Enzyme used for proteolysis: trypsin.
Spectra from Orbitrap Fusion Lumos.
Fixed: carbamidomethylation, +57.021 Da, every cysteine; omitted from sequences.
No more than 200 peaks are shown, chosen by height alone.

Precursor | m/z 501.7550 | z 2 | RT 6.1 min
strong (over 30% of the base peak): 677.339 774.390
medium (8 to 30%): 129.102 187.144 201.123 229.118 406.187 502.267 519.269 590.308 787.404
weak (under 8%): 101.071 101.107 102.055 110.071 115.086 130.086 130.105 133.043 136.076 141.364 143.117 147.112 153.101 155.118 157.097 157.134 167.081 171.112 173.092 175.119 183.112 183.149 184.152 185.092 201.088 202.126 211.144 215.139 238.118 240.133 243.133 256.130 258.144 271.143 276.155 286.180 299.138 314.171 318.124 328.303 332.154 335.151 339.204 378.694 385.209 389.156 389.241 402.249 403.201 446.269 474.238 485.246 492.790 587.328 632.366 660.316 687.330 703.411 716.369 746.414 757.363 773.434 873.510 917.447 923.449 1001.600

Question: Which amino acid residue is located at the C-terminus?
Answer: The residue is arginine (R).

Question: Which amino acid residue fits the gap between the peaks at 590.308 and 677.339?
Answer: Peak-to-peak difference 87.031; matches serine (S), residue mass 87.032.

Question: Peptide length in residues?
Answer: It contains 9 residues.

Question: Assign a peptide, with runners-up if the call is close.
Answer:
1) VEPSALACR	confident, 99%

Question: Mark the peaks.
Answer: 175.119: y1 | 335.151: y2 | 406.187: y3 | 519.269: y4 | 590.308: y5 | 677.339: y6 | 774.390: y7 | 229.118: b2 | 318.124: y2-NH3 | 389.156: y3-NH3 | 660.316: y6-NH3 | 757.363: y7-NH3 | 378.694: y7-H2O++ | 201.123: a2 | 157.097: internal-PS-CO | 167.081: internal-PS-H2O | 185.092: internal-PS | 238.118: internal-PSA-H2O | 256.130: internal-PSA | 102.055: imm(E) | 133.043: imm(C(cam)) | 202.126: a2 M+1

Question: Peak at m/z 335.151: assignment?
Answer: It is y2 at m/z 335.151: the last 2 residues (CR), charge 1+.